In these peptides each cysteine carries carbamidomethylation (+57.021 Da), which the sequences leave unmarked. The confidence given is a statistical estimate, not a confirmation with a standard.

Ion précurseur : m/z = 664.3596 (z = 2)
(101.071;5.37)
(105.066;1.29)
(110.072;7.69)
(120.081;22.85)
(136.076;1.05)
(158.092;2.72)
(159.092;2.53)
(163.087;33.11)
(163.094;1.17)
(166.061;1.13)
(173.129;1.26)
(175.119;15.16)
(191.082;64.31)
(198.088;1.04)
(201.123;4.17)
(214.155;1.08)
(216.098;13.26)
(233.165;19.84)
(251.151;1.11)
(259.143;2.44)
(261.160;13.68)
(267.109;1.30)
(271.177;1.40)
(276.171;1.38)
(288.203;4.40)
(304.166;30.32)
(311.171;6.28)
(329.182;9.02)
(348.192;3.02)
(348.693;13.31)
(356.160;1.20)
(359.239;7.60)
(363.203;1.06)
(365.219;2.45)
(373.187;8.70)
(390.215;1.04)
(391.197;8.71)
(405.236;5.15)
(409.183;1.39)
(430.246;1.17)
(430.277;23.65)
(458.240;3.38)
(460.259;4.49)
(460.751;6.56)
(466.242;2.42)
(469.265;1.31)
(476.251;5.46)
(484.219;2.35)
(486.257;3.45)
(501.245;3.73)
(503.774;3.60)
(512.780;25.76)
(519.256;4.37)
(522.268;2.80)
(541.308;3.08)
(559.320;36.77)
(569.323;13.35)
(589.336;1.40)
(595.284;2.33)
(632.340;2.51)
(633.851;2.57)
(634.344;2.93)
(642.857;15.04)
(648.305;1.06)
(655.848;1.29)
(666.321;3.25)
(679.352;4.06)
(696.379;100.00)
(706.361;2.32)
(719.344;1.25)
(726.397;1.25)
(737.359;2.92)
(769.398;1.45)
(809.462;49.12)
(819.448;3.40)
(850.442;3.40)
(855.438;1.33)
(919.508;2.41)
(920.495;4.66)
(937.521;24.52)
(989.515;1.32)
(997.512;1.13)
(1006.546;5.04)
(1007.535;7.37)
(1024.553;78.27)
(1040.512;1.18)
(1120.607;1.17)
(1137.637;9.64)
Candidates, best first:
1) [Carbamyl]-FLSQIHEAALR (fairly confident, 90%)
Chemical formula: C59H94N18O17
Theoretical neutral mass: 1326.7044 Da
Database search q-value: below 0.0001
Taxon: Mus musculus
Precursor neutral mass: 1326.705 Da
Matched peaks:
101.071 → Imm-Q
110.072 → Imm-H
120.081 → Imm-F
158.092 → y1-NH3
163.087 → a1
173.129 → int LS-CO
175.119 → y1
191.082 → b1
198.088 → int SQ-H2O
201.123 → int LS
216.098 → int SQ
251.151 → int IH
267.109 → int HE
271.177 → y2-NH3
276.171 → a2
288.203 → y2
304.166 → b2
311.171 → int LSQ-H2O
329.182 → int LSQ
348.693 → y6++
359.239 → y3
363.203 → a3
373.187 → b3-H2O
391.197 → b3
405.236 → y7++
409.183 → int HEAA
430.277 → y4
460.259 → y8-H2O++
460.751 → y8-NH3++
466.242 → int SQIH
469.265 → y8++
501.245 → b4-H2O
503.774 → y9-H2O++
512.780 → y9++
519.256 → b4
541.308 → y5-H2O
559.320 → y5
569.323 → y10++
632.340 → b5
655.848 → precursor-NH3++
679.352 → y6-NH3
696.379 → y6
769.398 → b6
809.462 → y7
919.508 → y8-H2O
920.495 → y8-NH3
937.521 → y8
1006.546 → y9-H2O
1007.535 → y9-NH3
1024.553 → y9
1040.512 → b9
1120.607 → y10-NH3
1137.637 → y10

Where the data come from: Sample from Mus musculus. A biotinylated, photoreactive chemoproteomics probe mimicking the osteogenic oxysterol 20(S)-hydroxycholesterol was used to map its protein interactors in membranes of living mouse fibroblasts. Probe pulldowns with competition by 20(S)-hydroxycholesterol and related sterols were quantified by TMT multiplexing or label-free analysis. Proteins were subjected to digestion with trypsin. The method of fragmentation was HCD.